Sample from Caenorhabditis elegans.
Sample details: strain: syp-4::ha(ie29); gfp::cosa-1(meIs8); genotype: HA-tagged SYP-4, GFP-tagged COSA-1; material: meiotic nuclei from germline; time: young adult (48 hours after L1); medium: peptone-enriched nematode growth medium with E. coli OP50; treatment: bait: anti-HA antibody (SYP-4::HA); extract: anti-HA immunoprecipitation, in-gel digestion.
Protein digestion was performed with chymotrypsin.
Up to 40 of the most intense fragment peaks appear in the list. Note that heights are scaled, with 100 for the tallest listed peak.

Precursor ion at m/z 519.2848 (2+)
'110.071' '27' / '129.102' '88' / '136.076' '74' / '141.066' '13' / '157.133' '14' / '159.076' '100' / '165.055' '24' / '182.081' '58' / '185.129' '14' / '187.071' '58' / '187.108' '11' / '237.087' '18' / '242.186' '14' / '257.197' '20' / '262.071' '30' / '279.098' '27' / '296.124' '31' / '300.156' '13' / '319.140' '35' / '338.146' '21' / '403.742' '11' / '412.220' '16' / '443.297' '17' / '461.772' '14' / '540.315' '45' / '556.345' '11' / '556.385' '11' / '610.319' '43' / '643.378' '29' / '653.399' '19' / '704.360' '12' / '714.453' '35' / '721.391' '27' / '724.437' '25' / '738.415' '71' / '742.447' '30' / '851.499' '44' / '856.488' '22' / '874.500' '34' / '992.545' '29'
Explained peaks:
- y1 +Y, 182.081
- y2 +N, 296.124
- y5 +KSV, 610.319
- y6 +K, 738.415
- y7 +I, 851.499
- y8++ +A, 461.772
- b2 +DA, 187.071
- b3 +I, 300.156
- b5 +KK, 556.345
- b6 +S, 643.378
- b7 +V, 742.447
- b8 +N, 856.488
- y2-NH3, 279.098
- y6-NH3, 721.391
- b7-H2O, 724.437
- a2, 159.076
- a7, 714.453
- internal-AI-CO, 157.133
- internal-AI, 185.129
- internal-SV, 187.108
- internal-IK, 242.186
- internal-KK, 257.197
- internal-KKSV, 443.297
- immonium Y, 136.076
Top candidate: DAIKKSVNY
Confidence: 99%
Alternative assignments: none found
Share of listed intensity explained: 65%
Bonds covered: 8 of 8
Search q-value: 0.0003
Protein match: 2-oxoisovalerate dehydrogenase subunit beta, mitochondrial (bckd-1b, Q93619)
Taxon: Caenorhabditis elegans
Residues the ladder does not order: none